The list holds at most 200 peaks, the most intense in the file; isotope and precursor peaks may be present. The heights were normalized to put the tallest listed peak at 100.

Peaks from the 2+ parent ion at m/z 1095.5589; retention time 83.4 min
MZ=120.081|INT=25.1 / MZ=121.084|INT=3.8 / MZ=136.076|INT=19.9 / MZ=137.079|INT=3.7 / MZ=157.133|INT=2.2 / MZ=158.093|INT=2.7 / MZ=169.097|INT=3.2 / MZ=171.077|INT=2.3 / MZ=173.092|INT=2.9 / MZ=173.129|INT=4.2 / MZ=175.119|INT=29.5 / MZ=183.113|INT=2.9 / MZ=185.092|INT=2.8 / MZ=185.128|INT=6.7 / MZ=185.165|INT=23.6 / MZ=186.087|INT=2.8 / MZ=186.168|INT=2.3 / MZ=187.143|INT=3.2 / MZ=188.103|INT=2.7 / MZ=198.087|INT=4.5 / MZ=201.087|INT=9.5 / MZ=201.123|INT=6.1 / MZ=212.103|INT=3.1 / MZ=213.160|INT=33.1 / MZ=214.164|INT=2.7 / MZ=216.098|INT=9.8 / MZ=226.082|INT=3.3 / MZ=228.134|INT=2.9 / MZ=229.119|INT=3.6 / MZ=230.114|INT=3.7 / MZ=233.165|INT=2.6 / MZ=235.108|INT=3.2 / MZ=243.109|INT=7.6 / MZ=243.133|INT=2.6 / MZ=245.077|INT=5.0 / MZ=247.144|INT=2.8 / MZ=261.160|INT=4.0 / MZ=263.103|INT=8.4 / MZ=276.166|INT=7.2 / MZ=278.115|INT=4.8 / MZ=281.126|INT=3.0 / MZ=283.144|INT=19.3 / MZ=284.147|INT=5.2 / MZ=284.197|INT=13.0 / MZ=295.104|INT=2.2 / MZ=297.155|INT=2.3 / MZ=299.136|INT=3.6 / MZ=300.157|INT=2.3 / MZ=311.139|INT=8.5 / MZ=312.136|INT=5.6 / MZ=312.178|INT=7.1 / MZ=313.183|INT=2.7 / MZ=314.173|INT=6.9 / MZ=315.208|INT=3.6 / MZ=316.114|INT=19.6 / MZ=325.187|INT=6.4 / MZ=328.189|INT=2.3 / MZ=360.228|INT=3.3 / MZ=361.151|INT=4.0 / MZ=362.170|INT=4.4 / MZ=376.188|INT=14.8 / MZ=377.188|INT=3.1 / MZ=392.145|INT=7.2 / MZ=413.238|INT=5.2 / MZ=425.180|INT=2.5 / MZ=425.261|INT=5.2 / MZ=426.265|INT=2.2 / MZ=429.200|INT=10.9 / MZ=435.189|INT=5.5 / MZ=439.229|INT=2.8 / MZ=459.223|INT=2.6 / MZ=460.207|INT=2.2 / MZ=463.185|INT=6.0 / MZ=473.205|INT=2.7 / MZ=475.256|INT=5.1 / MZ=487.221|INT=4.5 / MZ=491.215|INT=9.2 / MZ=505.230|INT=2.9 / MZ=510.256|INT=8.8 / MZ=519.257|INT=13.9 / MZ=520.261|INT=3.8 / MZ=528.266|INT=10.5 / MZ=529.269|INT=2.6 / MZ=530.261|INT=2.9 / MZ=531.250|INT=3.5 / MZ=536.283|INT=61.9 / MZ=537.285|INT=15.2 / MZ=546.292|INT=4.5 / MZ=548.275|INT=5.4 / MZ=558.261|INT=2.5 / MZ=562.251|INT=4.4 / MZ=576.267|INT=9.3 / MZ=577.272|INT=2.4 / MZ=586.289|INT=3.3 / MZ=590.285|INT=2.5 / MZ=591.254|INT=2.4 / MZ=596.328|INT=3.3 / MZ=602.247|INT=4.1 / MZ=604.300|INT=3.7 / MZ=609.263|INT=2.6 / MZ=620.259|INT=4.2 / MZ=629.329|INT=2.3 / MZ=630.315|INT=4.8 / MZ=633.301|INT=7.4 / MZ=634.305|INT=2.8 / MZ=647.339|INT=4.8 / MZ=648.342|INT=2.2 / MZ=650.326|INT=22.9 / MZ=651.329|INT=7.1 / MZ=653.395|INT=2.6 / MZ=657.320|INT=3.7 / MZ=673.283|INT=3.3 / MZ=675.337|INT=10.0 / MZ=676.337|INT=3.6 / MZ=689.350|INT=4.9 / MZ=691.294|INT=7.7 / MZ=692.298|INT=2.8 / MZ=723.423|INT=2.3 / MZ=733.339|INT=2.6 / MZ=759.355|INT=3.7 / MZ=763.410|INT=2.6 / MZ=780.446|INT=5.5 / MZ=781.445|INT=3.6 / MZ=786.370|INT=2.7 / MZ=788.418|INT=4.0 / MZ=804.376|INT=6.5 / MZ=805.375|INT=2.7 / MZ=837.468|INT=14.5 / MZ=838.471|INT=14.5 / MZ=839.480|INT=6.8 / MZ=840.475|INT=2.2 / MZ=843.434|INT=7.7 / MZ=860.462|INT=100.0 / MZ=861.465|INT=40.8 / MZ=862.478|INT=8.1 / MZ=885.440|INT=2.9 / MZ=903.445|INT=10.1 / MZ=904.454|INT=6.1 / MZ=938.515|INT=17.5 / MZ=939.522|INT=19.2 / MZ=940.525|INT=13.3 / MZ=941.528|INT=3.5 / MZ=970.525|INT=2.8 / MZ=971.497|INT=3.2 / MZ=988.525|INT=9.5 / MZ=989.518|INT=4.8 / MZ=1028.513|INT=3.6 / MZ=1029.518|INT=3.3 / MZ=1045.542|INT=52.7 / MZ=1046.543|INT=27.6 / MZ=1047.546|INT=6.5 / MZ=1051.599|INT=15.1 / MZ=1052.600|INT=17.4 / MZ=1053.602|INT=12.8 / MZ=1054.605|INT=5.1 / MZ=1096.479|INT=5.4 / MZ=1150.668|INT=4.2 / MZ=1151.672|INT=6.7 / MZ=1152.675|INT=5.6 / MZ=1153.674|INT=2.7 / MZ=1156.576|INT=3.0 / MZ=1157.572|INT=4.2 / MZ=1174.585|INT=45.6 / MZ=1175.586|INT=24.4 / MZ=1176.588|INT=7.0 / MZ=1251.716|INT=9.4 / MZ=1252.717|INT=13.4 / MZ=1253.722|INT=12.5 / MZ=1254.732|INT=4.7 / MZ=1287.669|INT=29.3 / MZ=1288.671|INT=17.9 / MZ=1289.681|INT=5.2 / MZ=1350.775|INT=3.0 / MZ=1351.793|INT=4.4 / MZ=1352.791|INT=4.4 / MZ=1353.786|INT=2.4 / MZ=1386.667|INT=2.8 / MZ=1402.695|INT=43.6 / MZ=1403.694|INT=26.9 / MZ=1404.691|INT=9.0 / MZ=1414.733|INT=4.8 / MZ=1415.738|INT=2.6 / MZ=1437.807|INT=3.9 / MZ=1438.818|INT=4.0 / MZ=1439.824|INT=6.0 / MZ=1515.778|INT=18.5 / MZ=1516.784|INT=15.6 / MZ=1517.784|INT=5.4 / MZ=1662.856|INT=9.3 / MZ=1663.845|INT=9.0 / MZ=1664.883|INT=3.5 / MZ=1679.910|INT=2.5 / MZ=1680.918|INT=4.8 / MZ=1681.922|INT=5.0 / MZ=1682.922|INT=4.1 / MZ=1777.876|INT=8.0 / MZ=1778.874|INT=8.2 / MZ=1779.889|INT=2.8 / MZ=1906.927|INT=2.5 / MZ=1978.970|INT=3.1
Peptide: VLAEDFLDIEGQPINPYTR [high]
PTMs: none; Elemental formula: C99H152N24O32; Theoretical neutral mass: 2189.1004 Da; Precursor mass error: +1.3 ppm; Share of listed intensity explained: 66%; Protein: Vacuolar proton pump subunit B (PTSG_07986, F2UGX4); Precursor neutral mass: 2189.103 Da
Ions assigned: 120.081 = F immonium; 121.084 = F immonium 13C; 136.076 = Y immonium; 137.079 = Y immonium 13C; 157.133 = internal LA-CO; 158.093 = y1-NH3; 173.092 = internal AE-CO; 175.119 = y1; 185.128 = internal LA; 185.165 = a2; 186.087 = internal GQ; 186.168 = a2 13C; 201.087 = internal AE; 201.123 = internal LD-CO; 212.103 = internal NP; 213.160 = b2; 214.164 = b2 13C; 228.134 = internal IN; 229.119 = internal LD; 233.165 = internal FL-CO; 235.108 = internal DF-CO; 243.133 = internal IE; 245.077 = internal ED; 261.160 = internal FL; 263.103 = internal DF; 276.166 = y2; 284.197 = b3; 300.157 = internal IEG; 314.173 = internal LAE; 316.114 = internal AED; 325.187 = internal PIN; 362.170 = internal PYT; 376.188 = internal DFL; 377.188 = internal DFL 13C; 392.145 = internal EDF; 413.238 = b4; 429.200 = internal LAED; 439.229 = y3; 463.185 = internal AEDF; 491.215 = internal DFLD; 505.230 = internal EDFL; 510.256 = b5-H2O; 519.257 = y4-NH3; 520.261 = y4-NH3 13C; 528.266 = b5; 529.269 = b5 13C; 536.283 = y4; 537.285 = y4 13C; 633.301 = y5-NH3; 634.305 = y5-NH3 13C; 647.339 = a6; 648.342 = a6 13C; 650.326 = y5; 651.329 = y5 13C; 657.320 = b6-H2O; 675.337 = b6; 676.337 = b6 13C; 763.410 = y6; 788.418 = b7; 843.434 = y7-NH3; 860.462 = y7; 861.465 = y7 13C; 885.440 = b8-H2O; 903.445 = b8; 904.454 = b8 13C; 971.497 = y8-NH3; 988.525 = y8; 1028.513 = y9-NH3; 1029.518 = y9-NH3 13C; 1045.542 = y9; 1046.543 = y9 13C; 1047.546 = y9 13C2; 1156.576 = y10-H2O; 1157.572 = y10-H2O 13C; 1174.585 = y10; 1175.586 = y10 13C; 1176.588 = y10 13C2; 1287.669 = y11; 1288.671 = y11 13C; 1289.681 = y11 13C2; 1402.695 = y12; 1403.694 = y12 13C; 1404.691 = y12 13C2; 1515.778 = y13; 1516.784 = y13 13C; 1517.784 = y13 13C2; 1662.856 = y14; 1663.845 = y14 13C; 1777.876 = y15; 1778.874 = y15 13C; 1779.889 = y15 13C2; 1906.927 = y16

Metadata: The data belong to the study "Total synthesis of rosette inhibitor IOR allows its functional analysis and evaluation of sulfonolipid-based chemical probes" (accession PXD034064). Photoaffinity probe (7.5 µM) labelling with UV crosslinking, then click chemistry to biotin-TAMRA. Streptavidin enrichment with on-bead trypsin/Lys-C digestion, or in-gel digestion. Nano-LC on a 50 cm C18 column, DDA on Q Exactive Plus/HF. The digestion used trypsin.